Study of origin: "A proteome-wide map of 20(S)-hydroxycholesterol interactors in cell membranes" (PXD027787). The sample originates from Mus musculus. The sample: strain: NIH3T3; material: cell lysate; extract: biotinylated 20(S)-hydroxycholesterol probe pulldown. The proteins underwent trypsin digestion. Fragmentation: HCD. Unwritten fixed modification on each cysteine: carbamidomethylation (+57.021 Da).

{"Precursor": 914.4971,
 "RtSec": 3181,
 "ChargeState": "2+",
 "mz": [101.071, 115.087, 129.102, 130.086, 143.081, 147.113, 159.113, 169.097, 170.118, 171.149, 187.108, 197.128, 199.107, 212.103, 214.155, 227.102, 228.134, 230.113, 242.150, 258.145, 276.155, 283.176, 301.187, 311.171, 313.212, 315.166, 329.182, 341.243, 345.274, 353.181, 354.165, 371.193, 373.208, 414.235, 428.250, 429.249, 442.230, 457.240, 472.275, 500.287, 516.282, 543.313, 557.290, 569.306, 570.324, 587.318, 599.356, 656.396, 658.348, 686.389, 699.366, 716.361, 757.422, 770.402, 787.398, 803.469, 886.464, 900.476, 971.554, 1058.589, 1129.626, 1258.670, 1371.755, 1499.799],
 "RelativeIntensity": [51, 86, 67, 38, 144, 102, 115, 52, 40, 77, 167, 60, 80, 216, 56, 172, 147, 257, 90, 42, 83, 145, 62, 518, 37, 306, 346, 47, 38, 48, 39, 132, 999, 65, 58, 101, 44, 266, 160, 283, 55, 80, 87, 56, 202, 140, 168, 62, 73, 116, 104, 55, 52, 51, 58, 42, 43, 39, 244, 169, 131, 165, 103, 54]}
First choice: [+43.0058]-VSVQLEASPAFLAVPEK (fairly confident)
Modified residues: carbamylation on the N-terminus; Elemental formula: C83H134N20O26; Precursor mass error: +1.0 ppm; Explained intensity: 85%; Bond coverage: 15 of 16; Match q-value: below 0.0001; Species: Bos taurus; Observed mass: 1826.980 Da; Order taken from the database: P9-A10
Identified fragments: y1 (147.113) | y2 (276.155) | y3 (373.208) | y4 (472.275) | y5 (543.313) | y6 (656.396) | y7 (803.469) | y9 (971.554) | y10 (1058.589) | y11 (1129.626) | y12 (1258.670) | y13 (1371.755) | y14 (1499.799) | b1 (143.081) | b2 (230.113) | b3 (329.182) | b4 (457.240) | b5 (570.324) | b6 (699.366) | b7 (770.402) | y1-H2O (129.102) | y1-NH3 (130.086) | y2-H2O (258.145) | b2-H2O (212.103) | b3-H2O (311.171) | a1 (115.087) | a3 (301.187) | internal-SV-CO (159.113) | internal-PA (169.097) | internal-SV (187.108) | internal-VP (197.128) | internal-PE-CO (199.107) | internal-QL-CO (214.155) | internal-PE (227.102) | internal-VQ (228.134) | internal-QL (242.150) | internal-SVQ (315.166) | internal-QLE-H2O (353.181) | internal-QLE (371.193) | internal-SVQL (428.250) | internal-PAFL (429.249) | internal-QLEA (442.230) | internal-PAFLA (500.287) | internal-PAFLAV (599.356) | Imm-Q (101.071)